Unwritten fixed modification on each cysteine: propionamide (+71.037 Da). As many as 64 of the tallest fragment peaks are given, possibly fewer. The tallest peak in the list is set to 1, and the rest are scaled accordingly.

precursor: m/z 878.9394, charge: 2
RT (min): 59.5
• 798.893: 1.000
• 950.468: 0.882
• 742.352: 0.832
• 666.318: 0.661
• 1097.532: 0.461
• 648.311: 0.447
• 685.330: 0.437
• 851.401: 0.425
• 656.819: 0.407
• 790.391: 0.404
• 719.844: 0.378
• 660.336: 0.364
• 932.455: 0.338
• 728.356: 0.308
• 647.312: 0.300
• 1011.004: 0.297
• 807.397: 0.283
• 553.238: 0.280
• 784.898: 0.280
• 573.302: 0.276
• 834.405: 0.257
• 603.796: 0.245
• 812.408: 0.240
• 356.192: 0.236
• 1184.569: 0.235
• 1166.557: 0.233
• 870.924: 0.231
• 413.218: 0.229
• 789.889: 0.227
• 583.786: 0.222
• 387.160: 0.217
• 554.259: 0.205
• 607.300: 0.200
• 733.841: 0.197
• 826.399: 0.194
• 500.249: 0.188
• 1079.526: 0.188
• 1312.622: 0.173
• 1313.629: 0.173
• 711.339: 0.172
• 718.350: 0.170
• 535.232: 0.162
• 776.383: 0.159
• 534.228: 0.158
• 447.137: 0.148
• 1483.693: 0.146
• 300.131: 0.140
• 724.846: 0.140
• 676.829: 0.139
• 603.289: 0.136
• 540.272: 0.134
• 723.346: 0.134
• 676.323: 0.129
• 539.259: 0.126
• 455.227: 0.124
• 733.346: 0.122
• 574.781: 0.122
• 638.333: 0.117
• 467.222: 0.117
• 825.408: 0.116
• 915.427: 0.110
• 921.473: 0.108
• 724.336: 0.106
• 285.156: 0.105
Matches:
1) EQASHLGGAVFSGAGNIAA [very high, 99%]
PTMs: none
Chemical formula: C75H117N23O26
Theoretical neutral mass: 1755.8540 Da
Error: +5.8 ppm
Backbone bonds with an ion: 12 of 18
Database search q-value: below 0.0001
Protein match: Beta-synuclein (SNCB, Q16143)
Stretches of unproven order: E1-H5, G8-A9, G13-A14
Assigned peaks:
• 798.893: 1.000 = b17++
• 950.468: 0.882 = b10
• 742.352: 0.832 = b16++
• 666.318: 0.661 = b6
• 1097.532: 0.461 = b11
• 648.311: 0.447 = b6-H2O
• 685.330: 0.437 = b15++
• 851.401: 0.425 = b9
• 656.819: 0.407 = b14++
• 790.391: 0.404 = b17-NH3++
• 719.844: 0.378 = ?
• 660.336: 0.364 = y8
• 932.455: 0.338 = b10-H2O
• 728.356: 0.308 = ?
• 647.312: 0.300 = ?
• 1011.004: 0.297 = ?
• 807.397: 0.283 = y9
• 553.238: 0.280 = b5
• 784.898: 0.280 = ?
• 573.302: 0.276 = y7
• 834.405: 0.257 = b18++
• 603.796: 0.245 = ?
• 812.408: 0.240 = ?
• 356.192: 0.236 = AGNI internal
• 1184.569: 0.235 = b12
• 1166.557: 0.233 = b12-H2O
• 870.924: 0.231 = ?
• 413.218: 0.229 = ?
• 789.889: 0.227 = b17-H2O++
• 583.786: 0.222 = b12-H2O++
• 387.160: 0.217 = ?
• 554.259: 0.205 = ?
• 607.300: 0.200 = ?
• 733.841: 0.197 = b16-NH3++
• 826.399: 0.194 = ?
• 500.249: 0.188 = ?
• 1079.526: 0.188 = b11-H2O
• 1312.622: 0.173 = b14
• 1313.629: 0.173 = b14 isotope
• 711.339: 0.172 = ?
• 718.350: 0.170 = ?
• 535.232: 0.162 = b5-H2O
• 776.383: 0.159 = ?
• 534.228: 0.158 = ?
• 447.137: 0.148 = ?
• 1483.693: 0.146 = b16
• 300.131: 0.140 = GAGN internal
• 724.846: 0.140 = ?
• 676.829: 0.139 = b15-H2O++ isotope
• 603.289: 0.136 = ?
• 540.272: 0.134 = b11-H2O++
• 723.346: 0.134 = b7
• 676.323: 0.129 = b15-H2O++
• 539.259: 0.126 = ?
• 455.227: 0.124 = ?
• 733.346: 0.122 = b16-H2O++
• 574.781: 0.122 = ?
• 638.333: 0.117 = ?
• 467.222: 0.117 = b10-NH3++
• 825.408: 0.116 = b18-H2O++
• 915.427: 0.110 = ?
• 921.473: 0.108 = ?
• 724.336: 0.106 = ?
• 285.156: 0.105 = GNI internal

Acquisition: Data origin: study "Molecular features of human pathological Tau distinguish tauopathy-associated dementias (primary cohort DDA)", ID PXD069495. The analysed material came from Homo sapiens. Sample details: material: cerebral cortex; clinical group: Alzheimer disease; extract: sarkosyl-insoluble fraction. For digestion, trypsin was used. Data acquired on timsTOF Pro.